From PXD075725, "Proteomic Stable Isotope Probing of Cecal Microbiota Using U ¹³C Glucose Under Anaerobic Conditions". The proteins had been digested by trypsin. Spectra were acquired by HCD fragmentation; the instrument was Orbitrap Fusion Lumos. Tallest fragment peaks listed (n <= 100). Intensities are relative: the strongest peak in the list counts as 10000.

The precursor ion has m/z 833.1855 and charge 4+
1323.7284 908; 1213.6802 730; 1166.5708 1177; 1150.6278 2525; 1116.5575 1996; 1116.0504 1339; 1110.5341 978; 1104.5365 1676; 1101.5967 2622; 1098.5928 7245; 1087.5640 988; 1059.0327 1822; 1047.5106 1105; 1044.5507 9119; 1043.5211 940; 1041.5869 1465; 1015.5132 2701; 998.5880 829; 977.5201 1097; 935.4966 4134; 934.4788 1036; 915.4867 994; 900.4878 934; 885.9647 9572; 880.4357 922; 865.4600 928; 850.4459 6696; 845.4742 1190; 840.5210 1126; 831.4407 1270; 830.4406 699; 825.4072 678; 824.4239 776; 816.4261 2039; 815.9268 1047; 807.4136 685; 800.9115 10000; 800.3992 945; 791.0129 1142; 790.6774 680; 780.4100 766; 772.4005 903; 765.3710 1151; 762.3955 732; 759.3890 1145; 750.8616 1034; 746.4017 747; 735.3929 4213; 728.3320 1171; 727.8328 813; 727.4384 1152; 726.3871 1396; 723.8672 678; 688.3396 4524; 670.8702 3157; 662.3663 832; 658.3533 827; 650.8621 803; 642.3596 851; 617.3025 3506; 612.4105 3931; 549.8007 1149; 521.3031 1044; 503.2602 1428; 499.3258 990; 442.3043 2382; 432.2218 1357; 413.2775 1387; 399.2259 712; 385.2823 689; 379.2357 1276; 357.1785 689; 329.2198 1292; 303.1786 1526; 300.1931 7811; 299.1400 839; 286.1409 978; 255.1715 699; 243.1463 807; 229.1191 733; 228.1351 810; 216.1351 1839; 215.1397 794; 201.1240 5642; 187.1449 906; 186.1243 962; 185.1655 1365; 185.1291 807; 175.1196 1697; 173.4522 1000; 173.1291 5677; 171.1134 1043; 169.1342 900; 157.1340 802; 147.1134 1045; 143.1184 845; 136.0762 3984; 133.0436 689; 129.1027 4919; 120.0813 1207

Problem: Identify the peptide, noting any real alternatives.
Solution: SKIIGIDLGTTNSCVAVMEGGKPTVIANQEGAR - 98%

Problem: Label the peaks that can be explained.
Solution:
  175.1196 y1
  216.1351 b2
  303.1786 y3
  329.2198 b3
  432.2218 y4
  442.3043 b4
  499.3258 b5
  612.4105 b6
  642.3596 y12++
  650.8621 b13++
  670.8702 y13++
  727.4384 b7
  728.3320 y7-NH3
  840.5210 b8
  998.5880 b10
  1015.5132 y20++
  1059.0327 y21++
  1116.0504 y22++
  1116.5575 y22++ M+1
  1166.5708 y23++
  1213.6802 b12

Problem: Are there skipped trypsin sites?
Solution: The chain stayed uncut after K2, which makes 1.

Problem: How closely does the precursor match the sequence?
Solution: The calculated value is m/z 833.1853, and the resulting error is +0.3 ppm.